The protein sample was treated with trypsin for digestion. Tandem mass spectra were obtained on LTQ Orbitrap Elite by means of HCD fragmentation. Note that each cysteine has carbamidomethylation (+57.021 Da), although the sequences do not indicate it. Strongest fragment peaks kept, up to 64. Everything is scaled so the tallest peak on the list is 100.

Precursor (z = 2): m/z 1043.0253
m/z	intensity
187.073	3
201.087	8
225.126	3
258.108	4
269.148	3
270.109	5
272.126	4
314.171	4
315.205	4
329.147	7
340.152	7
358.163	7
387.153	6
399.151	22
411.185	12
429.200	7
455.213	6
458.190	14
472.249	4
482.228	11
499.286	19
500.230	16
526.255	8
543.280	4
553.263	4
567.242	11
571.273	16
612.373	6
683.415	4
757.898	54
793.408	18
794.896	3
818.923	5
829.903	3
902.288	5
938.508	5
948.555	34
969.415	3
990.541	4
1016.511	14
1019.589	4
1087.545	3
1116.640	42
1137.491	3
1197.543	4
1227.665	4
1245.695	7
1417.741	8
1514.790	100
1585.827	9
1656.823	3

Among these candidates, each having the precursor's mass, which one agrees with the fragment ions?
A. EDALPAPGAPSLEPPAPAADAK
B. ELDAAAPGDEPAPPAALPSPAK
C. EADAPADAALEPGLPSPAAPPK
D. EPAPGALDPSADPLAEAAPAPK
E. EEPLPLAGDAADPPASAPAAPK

Final answer: B, ELDAAAPGDEPAPPAALPSPAK.

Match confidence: high
Fragment ions:
y3 315.205
y5 499.286
y6 612.373
y7 683.415
y10 948.555
y11 1019.589
y12 1116.640
y13 1245.695
y15 1417.741
y16 1514.790
y16++ 757.898
y17 1585.827
y17++ 793.408
b3 358.163
b4 429.200
b5 500.230
b6 571.273
b10 969.415
b12 1137.491
y13-H2O 1227.665
b2-H2O 225.126
b3-H2O 340.152
b4-H2O 411.185
b5-H2O 482.228
b6-H2O 553.263
a6 543.280
int DA 187.073
int DAA 258.108
int PGD 270.109
int DAAA 329.147
int PGDE 399.151
int PGDEPA 567.242